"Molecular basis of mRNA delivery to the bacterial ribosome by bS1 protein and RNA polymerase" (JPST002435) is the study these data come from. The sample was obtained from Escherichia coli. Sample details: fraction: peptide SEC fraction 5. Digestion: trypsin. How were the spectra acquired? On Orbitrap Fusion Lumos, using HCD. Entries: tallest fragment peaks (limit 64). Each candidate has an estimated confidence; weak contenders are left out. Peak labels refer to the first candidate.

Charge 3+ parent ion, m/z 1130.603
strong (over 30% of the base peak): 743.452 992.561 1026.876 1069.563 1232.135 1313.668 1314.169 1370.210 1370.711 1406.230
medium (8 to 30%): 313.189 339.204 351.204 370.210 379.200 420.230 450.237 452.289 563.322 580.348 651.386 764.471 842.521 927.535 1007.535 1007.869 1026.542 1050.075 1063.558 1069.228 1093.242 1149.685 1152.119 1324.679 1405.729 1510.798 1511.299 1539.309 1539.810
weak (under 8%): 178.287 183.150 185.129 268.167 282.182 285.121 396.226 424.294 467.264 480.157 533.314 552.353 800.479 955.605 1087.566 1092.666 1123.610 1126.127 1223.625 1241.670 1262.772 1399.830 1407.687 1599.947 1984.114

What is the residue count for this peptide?
It contains 31 residues.

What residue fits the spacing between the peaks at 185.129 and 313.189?
Peak-to-peak difference 128.060; matches glutamine (Q), residue mass 128.059.

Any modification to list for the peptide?
Yes, the following: carbamidomethylation on C10 and carbamidomethylation on C29.

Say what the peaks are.
1314.169: y23^2+ M+1; 1370.711: y24^2+ M+1; 992.561: y18^2+; 743.452: y6; 1406.230: y25^2+ M+1; 1313.668: y23^2+; 1069.563: b10-H2O; 1232.135: y22^2+; 1026.876: y28^3+ M+1; 1370.210: y24^2+; 1152.119: y21^2+; 1511.299: y27^2+ M+1; 1539.810: y28^2+ M+1; 1405.729: y25^2+; 651.386: b7; 764.471: b8; 1069.228: y29^3+; 450.237: b5-NH3; 580.348: b6; 1026.542: y28^3+; 1149.685: y10; 1050.075: y19^2+; 420.230: y3; 563.322: b6-NH3; 370.210: b4; 927.535: b9; 313.189: b3; 1539.309: y28^2+; 1510.798: y27^2+; 842.521: y7; 339.204: internal GPIA; 800.479: y14^2+; 1984.114: y18; 467.264: b5; 1262.772: y11; 552.353: a6; 185.129: b2; 1087.566: b10; 533.314: y4; 1399.830: y12; 282.182: internal PIA; 1123.610: y20^2+; 268.167: internal GPI; 955.605: y8; 1223.625: y22-NH3^2+; 1092.666: y9; 480.157: internal C[Carbamidomethyl]GFD; 396.226: internal QGPI; 1599.947: y14

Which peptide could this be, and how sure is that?
LAQGPIALYC[Carbamidomethyl]GFDPTADSLHLGHLVPLLC[Carbamidomethyl]LK, probability 0.99